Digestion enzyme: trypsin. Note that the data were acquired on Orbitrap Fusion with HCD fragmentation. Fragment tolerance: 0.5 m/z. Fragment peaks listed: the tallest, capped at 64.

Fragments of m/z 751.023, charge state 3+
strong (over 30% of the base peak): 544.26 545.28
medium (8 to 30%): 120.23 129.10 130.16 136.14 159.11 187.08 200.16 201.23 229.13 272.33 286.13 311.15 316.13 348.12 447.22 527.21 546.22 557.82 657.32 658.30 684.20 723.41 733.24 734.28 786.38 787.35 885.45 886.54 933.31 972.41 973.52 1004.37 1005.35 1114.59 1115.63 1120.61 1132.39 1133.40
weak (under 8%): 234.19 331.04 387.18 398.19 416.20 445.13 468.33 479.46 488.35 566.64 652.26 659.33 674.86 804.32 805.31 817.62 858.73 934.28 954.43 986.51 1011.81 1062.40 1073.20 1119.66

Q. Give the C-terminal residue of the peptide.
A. Lysine (K).

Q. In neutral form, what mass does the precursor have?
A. 2250.047 Da. Working: subtract the proton mass 1.00728 from the m/z, then multiply by 3.

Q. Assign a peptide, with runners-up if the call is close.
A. {"AKEGMDGDEAQFSVEIPVNSK": 0.99}

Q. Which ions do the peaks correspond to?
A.
544.26: y5
545.28: y5+i
129.10: y1-H2O
786.38: y7
657.32: y6
972.41: y9
348.12: y3
1132.39: b11
885.45: y8
973.52: y9+i
200.16: b2
1133.40: b11+i
527.21: y5-NH3
1004.37: b10
447.22: y4
684.20: b13²⁺
557.82: b11-H2O²⁺
311.15: b3-H2O
1005.35: b10+i
933.31: b9
733.24: b14²⁺
566.64: b11²⁺
804.32: b8
1119.66: y10
234.19: y2
674.86: b13-H2O²⁺
331.04: y3-NH3
954.43: y9-H2O

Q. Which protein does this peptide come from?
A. Splicing factor Cactin (cactin.L, A0A1L8HW42), residues 641 to 661.

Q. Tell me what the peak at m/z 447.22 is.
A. That peak, m/z 447.22, is y4: the last 4 residues (VNSK), charge 1+.

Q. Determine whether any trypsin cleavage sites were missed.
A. Cleavage was missed after K2, for a total of 1.